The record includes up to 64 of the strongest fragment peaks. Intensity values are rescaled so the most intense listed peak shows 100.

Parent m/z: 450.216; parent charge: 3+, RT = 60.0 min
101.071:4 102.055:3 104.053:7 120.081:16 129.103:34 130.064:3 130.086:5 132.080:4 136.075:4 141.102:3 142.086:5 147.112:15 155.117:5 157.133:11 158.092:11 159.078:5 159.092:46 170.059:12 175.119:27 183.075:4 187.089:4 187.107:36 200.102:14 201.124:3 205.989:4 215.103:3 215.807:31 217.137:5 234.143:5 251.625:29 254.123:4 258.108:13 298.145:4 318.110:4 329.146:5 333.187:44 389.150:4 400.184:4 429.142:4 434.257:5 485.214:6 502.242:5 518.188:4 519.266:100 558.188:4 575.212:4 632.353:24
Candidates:
* AQEMDAAIWGTR | 0.99
Modifications: none
Calculated monoisotopic mass: 1347.6241 Da
Explained intensity: 60%
Bond coverage: 7 of 11
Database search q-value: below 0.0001
Organism: Streptococcus mutans
Neutral mass: 1347.626 Da
Peak annotations:
mz,ion
101.071,Q immonium
102.055,E immonium
104.053,M immonium
158.092,y1-NH3
159.078,int(GT)
159.092,W immonium
175.119,y1
183.075,b2-NH3
200.102,b2
251.625,y4-NH3²⁺
258.108,int(QE)
318.110,int(MDA)
329.146,b3
333.187,y3
389.150,int(QEM)
502.242,y4-NH3
519.266,y4
558.188,b5-NH3
575.212,b5
632.353,y5

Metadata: The sample was taken from Streptococcus mutans serotype C. Recorded for this sample: material: cytoplasmic membrane; medium: Terleckyj defined medium; genotype: srtA deletion. Digestion: trypsin. The instrument in this experiment was Q Exactive HF.